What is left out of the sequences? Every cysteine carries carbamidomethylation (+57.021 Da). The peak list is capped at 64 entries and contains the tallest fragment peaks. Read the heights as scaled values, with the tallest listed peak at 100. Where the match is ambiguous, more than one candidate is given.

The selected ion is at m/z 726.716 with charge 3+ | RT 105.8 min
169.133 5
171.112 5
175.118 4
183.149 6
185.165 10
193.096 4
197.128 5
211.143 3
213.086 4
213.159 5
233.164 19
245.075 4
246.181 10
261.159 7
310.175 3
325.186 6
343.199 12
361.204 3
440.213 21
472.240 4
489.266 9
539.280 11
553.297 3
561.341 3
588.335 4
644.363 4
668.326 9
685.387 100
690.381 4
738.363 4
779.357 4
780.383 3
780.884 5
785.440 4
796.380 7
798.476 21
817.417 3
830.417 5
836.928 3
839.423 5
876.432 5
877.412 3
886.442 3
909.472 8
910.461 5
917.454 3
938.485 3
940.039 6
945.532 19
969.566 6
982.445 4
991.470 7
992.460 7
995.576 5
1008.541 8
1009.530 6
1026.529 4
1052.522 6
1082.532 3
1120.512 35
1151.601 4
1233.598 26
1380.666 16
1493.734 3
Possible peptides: {"KLGYVEADDELFIPVQDVK": "99%"}
Calculated mass: 2177.1256 Da; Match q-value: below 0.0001; Organism: Bacillus atrophaeus; Measured neutral mass: 2177.126 Da; Residues the ladder does not order: K1-V5, A7-D9, V18-K19
Ion assignments:
* 169.133 = int(PV-CO)
* 171.112 = int(LG)
* 183.149 = int(IP-CO)
* 197.128 = int(PV)
* 211.143 = int(IP)
* 233.164 = int(LF-CO)
* 245.075 = int(DE)
* 246.181 = y2+
* 261.159 = int(LF)
* 325.186 = int(PVQ)
* 343.199 = y6++
* 361.204 = y3+
* 440.213 = int(PVQD)
* 472.240 = y4-NH3+
* 489.266 = y4+
* 539.280 = int(PVQDV)
* 561.341 = b5+
* 588.335 = y5+
* 685.387 = y6+
* 690.381 = b6+
* 798.476 = y7+
* 836.928 = b15-NH3++
* 909.472 = b16++
* 945.532 = y8+
* 991.470 = b9+
* 1120.512 = b10+
* 1233.598 = b11+
* 1380.666 = b12+

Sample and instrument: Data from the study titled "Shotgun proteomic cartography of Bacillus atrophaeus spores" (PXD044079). The biological material was derived from Bacillus atrophaeus ATCC 9372. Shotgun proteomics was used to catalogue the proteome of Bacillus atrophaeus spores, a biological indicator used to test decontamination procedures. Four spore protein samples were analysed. Proteins were cut into peptides with trypsin. The mass spectrometer was Q Exactive HF.